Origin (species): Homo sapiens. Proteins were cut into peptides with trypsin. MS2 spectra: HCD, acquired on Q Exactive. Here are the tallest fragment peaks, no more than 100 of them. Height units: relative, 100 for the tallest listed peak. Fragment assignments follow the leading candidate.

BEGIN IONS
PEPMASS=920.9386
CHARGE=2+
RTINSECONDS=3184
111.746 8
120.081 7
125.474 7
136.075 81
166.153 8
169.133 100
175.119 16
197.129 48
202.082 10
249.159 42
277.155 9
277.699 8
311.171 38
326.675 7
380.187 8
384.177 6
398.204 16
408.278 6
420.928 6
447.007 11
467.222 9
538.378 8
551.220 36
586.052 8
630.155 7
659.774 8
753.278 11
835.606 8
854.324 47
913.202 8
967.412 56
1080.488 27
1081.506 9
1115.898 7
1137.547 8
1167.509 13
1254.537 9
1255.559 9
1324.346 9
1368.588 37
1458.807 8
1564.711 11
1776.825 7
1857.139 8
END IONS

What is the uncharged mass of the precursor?
Taking the proton mass 1.00728 off the m/z and then multiplying by 2 gives 1839.863 Da.

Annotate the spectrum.
immonium Y	136.075
int(PV-CO)	169.133
y1	175.119
int(PV)	197.129
int(NS)	202.082
a2	249.159
b2	277.155
int(PVN)	311.171
int(PVNS)	398.204
y4	551.220
y6	753.278
y7	854.324
y8	967.412
y9	1080.488
y10	1167.509
y11	1254.537
y12	1368.588
y14	1564.711

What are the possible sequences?
YLPVNSSLLTSDC[+57.0215]SER
Match probability: 99%

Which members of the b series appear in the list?
b2.

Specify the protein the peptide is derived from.
IgGFc-binding protein (FCGBP, Q9Y6R7), residues 5182 to 5197.

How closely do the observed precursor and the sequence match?
The calculated m/z equals 920.9409; accordingly, the error equals -2.5 ppm.

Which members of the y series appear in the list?
y1, y4, y6, y7, y8, y9, y10, y11, y12 and y14.